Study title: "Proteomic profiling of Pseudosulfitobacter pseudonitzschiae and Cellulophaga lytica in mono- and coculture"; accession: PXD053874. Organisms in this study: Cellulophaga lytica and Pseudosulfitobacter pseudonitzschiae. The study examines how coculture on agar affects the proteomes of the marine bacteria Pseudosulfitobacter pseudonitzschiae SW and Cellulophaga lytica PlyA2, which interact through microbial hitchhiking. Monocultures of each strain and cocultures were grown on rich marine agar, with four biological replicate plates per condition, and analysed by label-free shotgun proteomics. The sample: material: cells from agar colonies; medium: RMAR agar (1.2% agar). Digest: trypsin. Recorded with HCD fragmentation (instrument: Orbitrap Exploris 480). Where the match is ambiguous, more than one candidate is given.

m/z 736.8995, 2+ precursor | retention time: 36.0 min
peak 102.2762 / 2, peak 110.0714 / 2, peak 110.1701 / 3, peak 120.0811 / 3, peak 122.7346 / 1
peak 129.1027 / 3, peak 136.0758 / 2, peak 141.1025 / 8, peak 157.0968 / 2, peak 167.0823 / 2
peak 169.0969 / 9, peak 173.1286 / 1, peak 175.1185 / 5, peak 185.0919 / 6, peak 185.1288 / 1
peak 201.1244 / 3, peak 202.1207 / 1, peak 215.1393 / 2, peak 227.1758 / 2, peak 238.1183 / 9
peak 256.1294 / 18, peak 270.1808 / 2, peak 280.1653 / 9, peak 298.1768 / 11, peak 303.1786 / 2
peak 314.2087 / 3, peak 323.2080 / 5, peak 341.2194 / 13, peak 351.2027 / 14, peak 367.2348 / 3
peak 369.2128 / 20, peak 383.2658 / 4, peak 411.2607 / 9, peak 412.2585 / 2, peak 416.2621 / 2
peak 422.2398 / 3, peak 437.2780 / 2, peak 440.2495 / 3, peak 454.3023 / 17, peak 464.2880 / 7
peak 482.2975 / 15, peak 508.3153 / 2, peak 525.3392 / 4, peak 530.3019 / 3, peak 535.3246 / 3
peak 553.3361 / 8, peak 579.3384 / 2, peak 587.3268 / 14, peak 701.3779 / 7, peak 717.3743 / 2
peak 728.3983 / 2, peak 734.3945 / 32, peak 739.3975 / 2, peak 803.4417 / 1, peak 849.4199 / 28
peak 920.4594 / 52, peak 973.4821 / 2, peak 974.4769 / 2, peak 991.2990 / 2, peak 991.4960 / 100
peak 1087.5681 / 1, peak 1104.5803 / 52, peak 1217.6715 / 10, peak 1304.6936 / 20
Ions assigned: y1 +R = 175.12; y2 +Q = 303.18; y3 +L = 416.26; y4 +N = 530.30; y5 +G = 587.33; y6 +F = 734.39; y7 +D = 849.42; y8 +A = 920.46; y9 +A = 991.50; y10 +L = 1104.58; y11 +L = 1217.67; y12 +S = 1304.69; y13 2+ +P = 701.38; b2 +AP = 169.10; b3 +S = 256.13; b4 +L = 369.21; b5 +L = 482.30; b6 +A = 553.34; b8 +AD = 739.40; y6-NH3 = 717.37; y9-H2O = 973.48; y9-NH3 = 974.48; b3-H2O = 238.12; b4-H2O = 351.20; b5-H2O = 464.29; b6-H2O = 535.32; a2 = 141.10; a4 = 341.22; a5 = 454.30; a6 = 525.34; PS-CO internal = 157.10; PS-H2O internal = 167.08; SL-CO internal = 173.13; PS internal = 185.09; LA internal = 185.13; SL internal = 201.12; LL internal = 227.18; PSL-H2O internal = 280.17; PSL internal = 298.18; SLL internal = 314.21; PSLL internal = 411.26; imm(F) = 120.08
Likeliest peptide: APSLLAADFGNLQR
Certainty: confident
Next best: none found
Modifications: none; Monoisotopic mass: 1471.7783 Da; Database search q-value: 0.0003; Protein match: Ribulose-phosphate 3-epimerase (rpe, F0RDU3); Position in protein: 7-20; Observed mass: 1471.784 Da